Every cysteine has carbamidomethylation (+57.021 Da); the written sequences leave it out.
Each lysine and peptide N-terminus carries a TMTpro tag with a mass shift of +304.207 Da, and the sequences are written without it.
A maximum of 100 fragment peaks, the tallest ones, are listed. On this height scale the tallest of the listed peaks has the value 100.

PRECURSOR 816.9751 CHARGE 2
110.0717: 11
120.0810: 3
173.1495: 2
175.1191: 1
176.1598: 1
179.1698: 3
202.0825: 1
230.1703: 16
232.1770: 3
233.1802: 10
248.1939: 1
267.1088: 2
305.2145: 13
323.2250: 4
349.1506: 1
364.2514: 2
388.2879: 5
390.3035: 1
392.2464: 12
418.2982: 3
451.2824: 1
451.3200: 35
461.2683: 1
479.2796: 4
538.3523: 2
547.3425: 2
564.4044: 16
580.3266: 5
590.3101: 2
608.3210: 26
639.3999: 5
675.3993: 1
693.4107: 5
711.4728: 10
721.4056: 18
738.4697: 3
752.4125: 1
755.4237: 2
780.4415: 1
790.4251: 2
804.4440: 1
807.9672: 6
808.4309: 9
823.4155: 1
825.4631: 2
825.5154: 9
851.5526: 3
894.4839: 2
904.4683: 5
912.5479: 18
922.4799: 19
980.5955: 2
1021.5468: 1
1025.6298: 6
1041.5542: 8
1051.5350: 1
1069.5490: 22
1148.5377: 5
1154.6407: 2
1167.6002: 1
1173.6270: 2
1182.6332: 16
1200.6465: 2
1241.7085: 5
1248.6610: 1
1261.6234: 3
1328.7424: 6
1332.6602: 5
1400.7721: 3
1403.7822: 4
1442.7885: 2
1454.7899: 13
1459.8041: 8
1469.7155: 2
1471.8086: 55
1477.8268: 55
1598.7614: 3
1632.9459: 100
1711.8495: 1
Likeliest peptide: SSEISNFLK
Match probability: 99%
Alternative assignments: nothing close
Theoretical neutral mass: 1631.9380 Da
Precursor mass error: -1.4 ppm
Protein match: Protein disulfide-isomerase A4 (PDIA4, A0A9F2PNC5)
Residues: 334-342
Order not fixed by the main ion series: none
Annotation: 120.0810 -> Imm-F, 305.2145 -> intact tag, 349.1506 -> SNF internal, 364.2514 -> a1, 392.2464 -> b1, 451.2824 -> a2, 451.3200 -> y1, 461.2683 -> b2-H2O, 479.2796 -> b2, 564.4044 -> y2, 580.3266 -> a3, 590.3101 -> b3-H2O, 608.3210 -> b3, 693.4107 -> a4, 711.4728 -> y3, 721.4056 -> b4, 780.4415 -> a5, 790.4251 -> b5-H2O, 807.9672 -> parent-H2O²⁺, 808.4309 -> b5, 825.5154 -> y4, 894.4839 -> a6, 904.4683 -> b6-H2O, 912.5479 -> y5, 922.4799 -> b6, 1025.6298 -> y6, 1041.5542 -> a7, 1051.5350 -> b7-H2O, 1069.5490 -> b7, 1154.6407 -> a8, 1182.6332 -> b8, 1241.7085 -> y8, 1632.9459 -> parent

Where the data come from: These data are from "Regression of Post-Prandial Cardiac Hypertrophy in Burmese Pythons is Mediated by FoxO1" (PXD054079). The analysed material came from Python bivittatus. Enzyme used for proteolysis: trypsin. What were the spectra measured on? Q Exactive HF-X. These are deconvoluted peaks, so an ion of higher charge, the precursor included, can appear at its 1+ m/z.